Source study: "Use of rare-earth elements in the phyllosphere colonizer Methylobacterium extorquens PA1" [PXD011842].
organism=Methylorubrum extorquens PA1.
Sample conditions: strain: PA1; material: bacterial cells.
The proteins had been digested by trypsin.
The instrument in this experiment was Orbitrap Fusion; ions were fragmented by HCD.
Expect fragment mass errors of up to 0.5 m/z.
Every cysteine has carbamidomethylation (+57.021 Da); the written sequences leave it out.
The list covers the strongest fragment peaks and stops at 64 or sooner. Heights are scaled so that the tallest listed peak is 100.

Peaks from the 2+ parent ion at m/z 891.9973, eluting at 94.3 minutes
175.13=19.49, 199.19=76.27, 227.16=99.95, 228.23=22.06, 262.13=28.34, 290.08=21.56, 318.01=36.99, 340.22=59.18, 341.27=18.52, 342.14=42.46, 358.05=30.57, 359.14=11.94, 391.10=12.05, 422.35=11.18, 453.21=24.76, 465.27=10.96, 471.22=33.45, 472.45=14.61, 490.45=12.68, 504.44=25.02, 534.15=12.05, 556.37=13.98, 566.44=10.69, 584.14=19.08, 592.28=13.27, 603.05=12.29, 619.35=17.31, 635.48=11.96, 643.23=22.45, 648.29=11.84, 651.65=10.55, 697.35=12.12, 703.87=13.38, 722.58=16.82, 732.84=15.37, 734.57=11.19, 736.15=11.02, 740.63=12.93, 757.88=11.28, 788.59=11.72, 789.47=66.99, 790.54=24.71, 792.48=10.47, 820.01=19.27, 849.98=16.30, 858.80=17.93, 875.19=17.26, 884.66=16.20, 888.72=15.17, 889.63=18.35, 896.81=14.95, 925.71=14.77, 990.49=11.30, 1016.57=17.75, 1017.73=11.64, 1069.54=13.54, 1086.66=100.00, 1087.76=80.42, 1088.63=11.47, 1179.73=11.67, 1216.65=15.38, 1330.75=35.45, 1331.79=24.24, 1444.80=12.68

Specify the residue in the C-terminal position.
Arginine, written R.

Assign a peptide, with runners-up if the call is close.
LLLLDEPTVGLDLESR
Estimated probability: 0.99
Not ruled out: none in contention

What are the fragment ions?
mz,ion
175.13,y1
199.19,a2
227.16,b2
262.13,y2
340.22,b3
391.10,y3
453.21,b4
504.44,y4
619.35,y5
697.35,b6
722.58,y13 2+
789.47,y7
790.54,y7 iso1
888.72,y8
1069.54,y10-NH3
1086.66,y10
1087.76,y10 iso1
1330.75,y12
1331.79,y12 iso1

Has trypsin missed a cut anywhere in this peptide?
Missed sites: 0.